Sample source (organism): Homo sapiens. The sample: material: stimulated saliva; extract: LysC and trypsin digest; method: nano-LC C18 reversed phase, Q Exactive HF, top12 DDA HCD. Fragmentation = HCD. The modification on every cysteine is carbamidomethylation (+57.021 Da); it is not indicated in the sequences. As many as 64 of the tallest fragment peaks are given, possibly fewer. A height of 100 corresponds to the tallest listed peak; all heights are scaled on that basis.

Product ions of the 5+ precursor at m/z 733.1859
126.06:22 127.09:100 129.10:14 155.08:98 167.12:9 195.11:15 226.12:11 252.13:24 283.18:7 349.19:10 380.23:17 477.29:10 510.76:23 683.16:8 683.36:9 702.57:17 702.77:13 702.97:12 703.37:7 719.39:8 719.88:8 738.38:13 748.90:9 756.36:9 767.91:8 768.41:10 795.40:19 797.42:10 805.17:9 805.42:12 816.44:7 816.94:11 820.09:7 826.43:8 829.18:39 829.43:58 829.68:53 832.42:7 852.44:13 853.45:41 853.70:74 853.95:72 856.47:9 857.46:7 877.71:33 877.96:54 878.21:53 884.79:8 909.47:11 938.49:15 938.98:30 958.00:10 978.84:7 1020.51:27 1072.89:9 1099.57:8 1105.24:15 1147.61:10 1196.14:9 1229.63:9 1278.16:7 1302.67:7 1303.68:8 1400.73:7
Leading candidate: GPPPPPGKPQGPPPQGGNKPQ[Deamidated]GPPPPGKPQGPPPQGDK, probability 0.30 or GPPPPPGKPQGPPPQGGN[Deamidated]KPQGPPPPGKPQGPPPQGDK, probability 0.30 or GPPPPPGKPQGPPPQ[Deamidated]GGNKPQGPPPPGKPQGPPPQGDK, probability 0.25 or anything else, probability 0.15
The peaks do not settle the modification site.
Precursor neutral mass: 3660.893 Da
Annotated peaks (top candidate): 127.09 (a(2)+), 129.10 (y(1)-H2O+), 155.08 (b(2)+), 167.12 (int PP-CO), 195.11 (int PP), 226.12 (int PQ), 252.13 (b(3)+), 283.18 (int PGK), 349.19 (b(4)+), 380.23 (int PPGK), 510.76 (y(10)++), 738.38 (y(7)+), 748.90 (y(15)++), 795.40 (y(8)+), 797.42 (y(16)++), 816.94 (y(17)-H2O++), 820.09 (y(25)+++), 829.43 (b(18)++), 852.44 (y(26)+++), 884.79 (y(27)+++), 938.98 (y(19)++), 978.84 (y(30)+++), 1020.51 (y(10)+), 1072.89 (y(33)+++), 1105.24 (y(34)+++), 1229.63 (y(25)++), 1278.16 (y(26)++), 1302.67 (y(13)+), 1303.68 (y(13)+ iso1)